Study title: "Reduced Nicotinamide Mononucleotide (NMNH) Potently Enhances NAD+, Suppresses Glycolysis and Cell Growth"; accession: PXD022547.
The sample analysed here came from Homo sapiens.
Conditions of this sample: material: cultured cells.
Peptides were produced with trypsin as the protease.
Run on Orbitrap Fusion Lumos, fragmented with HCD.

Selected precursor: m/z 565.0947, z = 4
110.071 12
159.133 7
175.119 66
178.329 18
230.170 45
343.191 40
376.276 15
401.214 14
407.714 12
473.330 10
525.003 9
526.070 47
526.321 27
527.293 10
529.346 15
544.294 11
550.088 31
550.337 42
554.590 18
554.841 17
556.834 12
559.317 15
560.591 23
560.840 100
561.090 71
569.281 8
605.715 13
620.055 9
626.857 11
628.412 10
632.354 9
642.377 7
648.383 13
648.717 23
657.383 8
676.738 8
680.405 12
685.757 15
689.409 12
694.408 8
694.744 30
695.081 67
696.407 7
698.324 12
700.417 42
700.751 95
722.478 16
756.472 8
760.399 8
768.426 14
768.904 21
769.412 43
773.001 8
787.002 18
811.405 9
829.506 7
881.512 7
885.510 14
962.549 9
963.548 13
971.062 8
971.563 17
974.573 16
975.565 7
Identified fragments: y1 +R 175.119 | y3 +PE 401.214 | y5^2 +QR 343.191 | y6^2 +E 407.714 | b7^2 722.478 | b8^2 +E 787.002 | b8^3 525.003 | b12^3 695.081 | precursor-H2O^4 560.591 | precursor-NH3^4 560.840 | tag ion 230.170 | precursor-NH3^4 iso1 561.090
Match: (tmt)-SIK(tmt)GK(tmt)LEEQRPER
Certainty: highly likely
Close rivals: none found
PTMs: a TMT 6/10/11-plex tag on the N-terminus, a TMT 6/10/11-plex tag on K3 and a TMT 6/10/11-plex tag on K5
Molecular formula: C90[13C]12H176N25[15N]3O28
Monoisotopic mass: 2256.3522 Da
Matched intensity: 36%
Bond coverage: 4 of 12
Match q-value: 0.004
Protein match: Translationally-controlled tumor protein (TPT1, P13693)
Protein positions: 98-110
Taxon: Homo sapiens
Measured neutral mass: 2256.350 Da
Order taken from the database: S1-E7, Q9-R10, P11-E12